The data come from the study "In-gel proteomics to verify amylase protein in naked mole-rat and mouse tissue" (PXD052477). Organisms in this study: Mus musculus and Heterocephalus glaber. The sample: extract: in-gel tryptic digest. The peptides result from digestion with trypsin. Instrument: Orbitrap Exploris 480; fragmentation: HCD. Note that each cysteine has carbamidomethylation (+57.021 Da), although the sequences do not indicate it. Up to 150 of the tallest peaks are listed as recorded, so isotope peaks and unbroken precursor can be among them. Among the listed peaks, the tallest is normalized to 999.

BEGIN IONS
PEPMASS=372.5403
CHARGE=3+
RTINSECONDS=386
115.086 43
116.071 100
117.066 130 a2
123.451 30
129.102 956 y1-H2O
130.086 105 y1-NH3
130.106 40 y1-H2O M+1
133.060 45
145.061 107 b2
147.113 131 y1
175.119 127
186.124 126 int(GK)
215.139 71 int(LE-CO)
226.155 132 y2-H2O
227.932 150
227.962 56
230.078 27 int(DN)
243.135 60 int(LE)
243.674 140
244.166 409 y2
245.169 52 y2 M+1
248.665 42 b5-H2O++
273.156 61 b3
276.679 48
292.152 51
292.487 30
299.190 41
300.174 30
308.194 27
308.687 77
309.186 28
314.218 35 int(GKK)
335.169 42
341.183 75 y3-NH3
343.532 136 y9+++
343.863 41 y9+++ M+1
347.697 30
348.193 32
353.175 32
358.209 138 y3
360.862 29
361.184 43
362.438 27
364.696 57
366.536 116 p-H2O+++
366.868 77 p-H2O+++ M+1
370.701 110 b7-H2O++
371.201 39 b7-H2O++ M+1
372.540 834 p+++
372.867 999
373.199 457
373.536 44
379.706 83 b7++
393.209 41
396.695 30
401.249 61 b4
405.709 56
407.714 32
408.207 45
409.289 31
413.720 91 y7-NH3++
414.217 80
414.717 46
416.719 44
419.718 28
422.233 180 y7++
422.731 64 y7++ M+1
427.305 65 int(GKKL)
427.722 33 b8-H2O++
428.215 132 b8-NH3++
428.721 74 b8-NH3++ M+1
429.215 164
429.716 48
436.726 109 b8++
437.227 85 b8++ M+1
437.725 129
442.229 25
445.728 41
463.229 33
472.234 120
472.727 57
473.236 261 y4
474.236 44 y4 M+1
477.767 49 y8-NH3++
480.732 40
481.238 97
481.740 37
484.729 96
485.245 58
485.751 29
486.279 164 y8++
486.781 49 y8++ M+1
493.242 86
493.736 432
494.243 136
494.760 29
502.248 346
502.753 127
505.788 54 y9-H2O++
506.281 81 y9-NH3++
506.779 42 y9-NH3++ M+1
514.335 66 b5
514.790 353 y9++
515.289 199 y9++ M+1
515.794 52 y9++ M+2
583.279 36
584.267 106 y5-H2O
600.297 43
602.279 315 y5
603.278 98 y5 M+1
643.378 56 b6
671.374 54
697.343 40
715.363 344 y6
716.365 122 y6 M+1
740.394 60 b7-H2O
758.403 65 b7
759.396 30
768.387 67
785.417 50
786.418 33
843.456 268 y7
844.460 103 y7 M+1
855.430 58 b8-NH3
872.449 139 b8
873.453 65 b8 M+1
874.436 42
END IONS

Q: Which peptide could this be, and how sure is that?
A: SGKKLEDNPK
Certainty: 0.99